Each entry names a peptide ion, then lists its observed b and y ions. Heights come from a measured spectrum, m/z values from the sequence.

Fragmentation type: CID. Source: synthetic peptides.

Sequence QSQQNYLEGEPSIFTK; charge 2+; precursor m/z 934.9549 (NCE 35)
mz=344.156, rel_int=17, label=b3
mz=395.229, rel_int=130, label=y3
mz=472.215, rel_int=16, label=b4
mz=504.256, rel_int=3, label=y9²⁺
mz=508.313, rel_int=24, label=y4
mz=560.798, rel_int=2, label=y10²⁺
mz=586.258, rel_int=17, label=b5
mz=595.345, rel_int=21, label=y5
mz=642.330, rel_int=3, label=y11²⁺
mz=692.398, rel_int=999, label=y6
mz=699.351, rel_int=8, label=y12²⁺
mz=749.321, rel_int=34, label=b6
mz=763.380, rel_int=18, label=y13²⁺
mz=821.440, rel_int=81, label=y7
mz=827.410, rel_int=103, label=y14²⁺
mz=862.405, rel_int=40, label=b7
mz=870.926, rel_int=32, label=y15²⁺
mz=878.462, rel_int=585, label=y8
mz=991.448, rel_int=90, label=b8
mz=1007.504, rel_int=368, label=y9
mz=1048.469, rel_int=24, label=b9
mz=1120.589, rel_int=397, label=y10
mz=1177.512, rel_int=275, label=b10
mz=1274.565, rel_int=6, label=b11
mz=1283.652, rel_int=153, label=y11
mz=1361.597, rel_int=8, label=b12
mz=1397.695, rel_int=135, label=y12
mz=1474.681, rel_int=91, label=b13
mz=1525.753, rel_int=49, label=y13
mz=1621.749, rel_int=40, label=b14
mz=1653.812, rel_int=10, label=y14
mz=1722.797, rel_int=21, label=b15
mz=1740.844, rel_int=3, label=y15

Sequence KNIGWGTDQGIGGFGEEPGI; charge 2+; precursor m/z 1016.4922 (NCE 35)
mz=286.176, rel_int=72, label=y3
mz=356.229, rel_int=25, label=b3
mz=413.251, rel_int=24, label=b4
mz=415.219, rel_int=47, label=y4
mz=529.257, rel_int=3, label=b10²⁺
mz=544.261, rel_int=9, label=y5
mz=599.330, rel_int=164, label=b5
mz=601.283, rel_int=48, label=y6
mz=614.309, rel_int=4, label=b12²⁺
mz=656.352, rel_int=34, label=b6
mz=716.354, rel_int=10, label=b14²⁺
mz=748.351, rel_int=70, label=y7
mz=757.399, rel_int=67, label=b7
mz=805.373, rel_int=76, label=y8
mz=809.386, rel_int=20, label=b16²⁺
mz=862.394, rel_int=396, label=y9
mz=872.426, rel_int=283, label=b8
mz=873.908, rel_int=210, label=b17²⁺
mz=922.434, rel_int=46, label=b18²⁺
mz=950.945, rel_int=69, label=b19²⁺
mz=975.478, rel_int=68, label=y10
mz=1000.485, rel_int=140, label=b9
mz=1032.500, rel_int=89, label=y11
mz=1057.506, rel_int=63, label=b10
mz=1160.558, rel_int=173, label=y12
mz=1170.590, rel_int=777, label=b11
mz=1227.612, rel_int=143, label=b12
mz=1275.585, rel_int=55, label=y13
mz=1284.633, rel_int=98, label=b13
mz=1376.633, rel_int=27, label=y14
mz=1431.702, rel_int=291, label=b14
mz=1433.654, rel_int=203, label=y15
mz=1488.723, rel_int=47, label=b15
mz=1617.766, rel_int=210, label=b16
mz=1619.734, rel_int=57, label=y16
mz=1676.755, rel_int=101, label=y17
mz=1746.808, rel_int=999, label=b17
mz=1789.839, rel_int=33, label=y18
mz=1900.882, rel_int=1, label=b19
mz=1903.882, rel_int=3, label=y19

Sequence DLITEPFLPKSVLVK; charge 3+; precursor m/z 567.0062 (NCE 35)
mz=229.670, rel_int=508, label=y4²⁺
mz=337.234, rel_int=1, label=y6²⁺
mz=359.265, rel_int=7, label=y3
mz=385.760, rel_int=13, label=y7²⁺
mz=442.302, rel_int=18, label=y8²⁺
mz=545.366, rel_int=13, label=y5
mz=577.826, rel_int=3, label=b10²⁺
mz=669.345, rel_int=6, label=b6
mz=670.877, rel_int=19, label=b12²⁺
mz=673.461, rel_int=8, label=y6
mz=679.408, rel_int=929, label=y12²⁺
mz=727.419, rel_int=79, label=b13²⁺
mz=735.950, rel_int=999, label=y13²⁺
mz=770.513, rel_int=105, label=y7
mz=776.953, rel_int=12, label=b14²⁺
mz=792.492, rel_int=4, label=y14²⁺
mz=816.414, rel_int=5, label=b7
mz=883.598, rel_int=28, label=y8
mz=929.498, rel_int=7, label=b8
mz=1026.551, rel_int=1, label=b9
mz=1030.666, rel_int=7, label=y9
mz=1127.719, rel_int=14, label=y10
mz=1241.678, rel_int=1, label=b11
mz=1256.761, rel_int=1, label=y11
mz=1453.830, rel_int=1, label=b13

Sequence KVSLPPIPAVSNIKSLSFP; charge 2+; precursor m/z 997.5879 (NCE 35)
mz=315.203, rel_int=7, label=b3
mz=350.171, rel_int=1, label=y3
mz=428.287, rel_int=112, label=b4
mz=452.287, rel_int=6, label=b9²⁺
mz=463.255, rel_int=3, label=y4
mz=525.340, rel_int=17, label=b5
mz=545.337, rel_int=21, label=b11²⁺
mz=546.308, rel_int=6, label=y10²⁺
mz=550.287, rel_int=3, label=y5
mz=602.358, rel_int=3, label=b12²⁺
mz=622.392, rel_int=8, label=b6
mz=630.353, rel_int=4, label=y12²⁺
mz=658.900, rel_int=13, label=b13²⁺
mz=678.382, rel_int=25, label=y6
mz=686.895, rel_int=10, label=y13²⁺
mz=722.948, rel_int=18, label=b14²⁺
mz=735.422, rel_int=389, label=y14²⁺
mz=735.476, rel_int=389, label=b7
mz=766.464, rel_int=45, label=b15²⁺
mz=783.948, rel_int=139, label=y15²⁺
mz=791.466, rel_int=20, label=y7
mz=823.006, rel_int=106, label=b16²⁺
mz=832.529, rel_int=27, label=b8
mz=866.522, rel_int=193, label=b17²⁺
mz=884.006, rel_int=16, label=y17²⁺
mz=903.566, rel_int=42, label=b9
mz=905.509, rel_int=23, label=y8
mz=933.540, rel_int=36, label=y18²⁺
mz=940.056, rel_int=999, label=b18²⁺
mz=992.541, rel_int=1, label=y9
mz=1002.635, rel_int=52, label=b10
mz=1089.667, rel_int=25, label=b11
mz=1091.609, rel_int=13, label=y10
mz=1162.647, rel_int=9, label=y11
mz=1203.710, rel_int=33, label=b12
mz=1259.699, rel_int=143, label=y12
mz=1316.794, rel_int=125, label=b13
mz=1372.783, rel_int=6, label=y13
mz=1444.889, rel_int=45, label=b14
mz=1469.836, rel_int=24, label=y14
mz=1531.921, rel_int=5, label=b15
mz=1566.889, rel_int=236, label=y15
mz=1645.005, rel_int=6, label=b16
mz=1679.973, rel_int=9, label=y16
mz=1732.037, rel_int=4, label=b17
mz=1767.005, rel_int=4, label=y17
mz=1866.073, rel_int=2, label=y18

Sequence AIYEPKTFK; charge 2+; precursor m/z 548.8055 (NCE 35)
mz=185.128, rel_int=82, label=b2
mz=262.166, rel_int=1, label=y4²⁺
mz=294.181, rel_int=33, label=y2
mz=310.692, rel_int=11, label=y5²⁺
mz=348.192, rel_int=90, label=b3
mz=375.213, rel_int=2, label=y6²⁺
mz=395.229, rel_int=38, label=y3
mz=402.219, rel_int=2, label=b7²⁺
mz=456.745, rel_int=999, label=y7²⁺
mz=475.753, rel_int=46, label=b8²⁺
mz=477.234, rel_int=61, label=b4
mz=513.287, rel_int=137, label=y8²⁺
mz=523.324, rel_int=11, label=y4
mz=620.377, rel_int=559, label=y5
mz=702.382, rel_int=11, label=b6
mz=749.419, rel_int=182, label=y6
mz=803.430, rel_int=16, label=b7
mz=912.483, rel_int=768, label=y7
mz=950.498, rel_int=89, label=b8

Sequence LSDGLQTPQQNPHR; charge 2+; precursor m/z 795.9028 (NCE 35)
mz=312.178, rel_int=13, label=y2
mz=316.150, rel_int=6, label=b3
mz=373.172, rel_int=27, label=b4
mz=409.231, rel_int=203, label=y3
mz=438.725, rel_int=26, label=y7²⁺
mz=486.256, rel_int=37, label=b5
mz=489.249, rel_int=11, label=y8²⁺
mz=523.274, rel_int=152, label=y4
mz=553.279, rel_int=36, label=y9²⁺
mz=609.821, rel_int=38, label=y10²⁺
mz=614.314, rel_int=64, label=b6
mz=638.331, rel_int=391, label=y11²⁺
mz=651.332, rel_int=79, label=y5
mz=695.845, rel_int=149, label=y12²⁺
mz=715.362, rel_int=127, label=b7
mz=739.361, rel_int=66, label=y13²⁺
mz=779.391, rel_int=86, label=y6
mz=812.415, rel_int=6, label=b8
mz=876.443, rel_int=999, label=y7
mz=940.473, rel_int=18, label=b9
mz=977.491, rel_int=499, label=y8
mz=1068.532, rel_int=49, label=b10
mz=1105.550, rel_int=221, label=y9
mz=1182.575, rel_int=85, label=b11
mz=1218.634, rel_int=15, label=y10
mz=1275.655, rel_int=5, label=y11
mz=1279.628, rel_int=7, label=b12
mz=1390.682, rel_int=3, label=y12
mz=1416.687, rel_int=71, label=b13
mz=1477.714, rel_int=1, label=y13

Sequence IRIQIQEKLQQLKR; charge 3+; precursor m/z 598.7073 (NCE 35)
mz=175.119, rel_int=80, label=y1
mz=192.142, rel_int=5, label=b3²⁺
mz=256.171, rel_int=35, label=b4²⁺
mz=270.192, rel_int=75, label=b2
mz=303.214, rel_int=73, label=y2
mz=336.711, rel_int=20, label=y5²⁺
mz=383.277, rel_int=50, label=b3
mz=393.253, rel_int=93, label=y6²⁺
mz=416.298, rel_int=71, label=y3
mz=441.264, rel_int=43, label=b7²⁺
mz=457.301, rel_int=999, label=y7²⁺
mz=505.311, rel_int=42, label=b8²⁺
mz=511.335, rel_int=201, label=b4
mz=521.822, rel_int=67, label=y8²⁺
mz=544.357, rel_int=208, label=y4
mz=561.853, rel_int=165, label=b9²⁺
mz=624.419, rel_int=113, label=b5
mz=642.393, rel_int=37, label=y10²⁺
mz=672.415, rel_int=378, label=y5
mz=706.423, rel_int=34, label=y11²⁺
mz=746.454, rel_int=90, label=b12²⁺
mz=752.478, rel_int=149, label=b6
mz=762.965, rel_int=139, label=y12²⁺
mz=785.499, rel_int=290, label=y6
mz=810.501, rel_int=296, label=b13²⁺
mz=881.520, rel_int=224, label=b7
mz=913.594, rel_int=81, label=y7
mz=1009.615, rel_int=65, label=b8
mz=1042.637, rel_int=42, label=y8
mz=1122.699, rel_int=9, label=b9
mz=1170.695, rel_int=4, label=y9
mz=1250.758, rel_int=6, label=b10

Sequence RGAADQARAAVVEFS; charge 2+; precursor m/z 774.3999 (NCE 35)
mz=214.130, rel_int=1, label=b2
mz=253.118, rel_int=21, label=y2
mz=285.167, rel_int=7, label=b3
mz=335.667, rel_int=2, label=b7²⁺
mz=356.204, rel_int=66, label=b4
mz=382.161, rel_int=41, label=y3
mz=413.718, rel_int=81, label=b8²⁺
mz=449.236, rel_int=32, label=b9²⁺
mz=471.231, rel_int=893, label=b5
mz=475.259, rel_int=9, label=y9²⁺
mz=481.229, rel_int=16, label=y4
mz=484.755, rel_int=68, label=b10²⁺
mz=534.289, rel_int=120, label=b11²⁺
mz=539.288, rel_int=21, label=y10²⁺
mz=580.298, rel_int=17, label=y5
mz=583.823, rel_int=150, label=b12²⁺
mz=596.801, rel_int=14, label=y11²⁺
mz=599.290, rel_int=36, label=b6
mz=632.320, rel_int=8, label=y12²⁺
mz=648.344, rel_int=999, label=b13²⁺
mz=651.335, rel_int=103, label=y6
mz=670.327, rel_int=60, label=b7
mz=696.349, rel_int=13, label=y14²⁺
mz=721.879, rel_int=431, label=b14²⁺
mz=722.372, rel_int=228, label=y7
mz=826.428, rel_int=41, label=b8
mz=878.473, rel_int=36, label=y8
mz=897.465, rel_int=6, label=b9
mz=949.510, rel_int=40, label=y9
mz=968.502, rel_int=4, label=b10
mz=1067.570, rel_int=4, label=b11
mz=1077.569, rel_int=877, label=y10
mz=1166.639, rel_int=36, label=b12
mz=1192.596, rel_int=28, label=y11
mz=1263.633, rel_int=15, label=y12
mz=1295.682, rel_int=1, label=b13
mz=1334.670, rel_int=24, label=y13
mz=1391.691, rel_int=77, label=y14
mz=1442.750, rel_int=2, label=b14

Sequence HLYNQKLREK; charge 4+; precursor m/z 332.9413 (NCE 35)
mz=126.079, rel_int=6, label=b2²⁺
mz=144.757, rel_int=2, label=y3³⁺
mz=147.113, rel_int=68, label=y1
mz=182.452, rel_int=4, label=y4³⁺
mz=207.610, rel_int=27, label=b3²⁺
mz=216.632, rel_int=58, label=y3²⁺
mz=225.150, rel_int=4, label=y5³⁺
mz=251.150, rel_int=299, label=b2
mz=262.142, rel_int=192, label=b6³⁺
mz=264.632, rel_int=66, label=b4²⁺
mz=267.836, rel_int=41, label=y6³⁺
mz=273.174, rel_int=298, label=y4²⁺
mz=276.155, rel_int=22, label=y2
mz=305.851, rel_int=65, label=y7³⁺
mz=328.661, rel_int=206, label=b5²⁺
mz=337.221, rel_int=42, label=y5²⁺
mz=351.870, rel_int=59, label=b8³⁺
mz=360.205, rel_int=146, label=y8³⁺
mz=392.709, rel_int=718, label=b6²⁺
mz=394.884, rel_int=668, label=b9³⁺
mz=397.900, rel_int=283, label=y9³⁺
mz=401.251, rel_int=999, label=y6²⁺
mz=414.214, rel_int=180, label=b3
mz=432.257, rel_int=48, label=y3
mz=449.251, rel_int=53, label=b7²⁺
mz=458.272, rel_int=130, label=y7²⁺
mz=527.301, rel_int=20, label=b8²⁺
mz=528.257, rel_int=100, label=b4
mz=539.804, rel_int=81, label=y8²⁺
mz=545.341, rel_int=77, label=y4
mz=656.315, rel_int=31, label=b5
mz=673.436, rel_int=1, label=y5
mz=784.410, rel_int=2, label=b6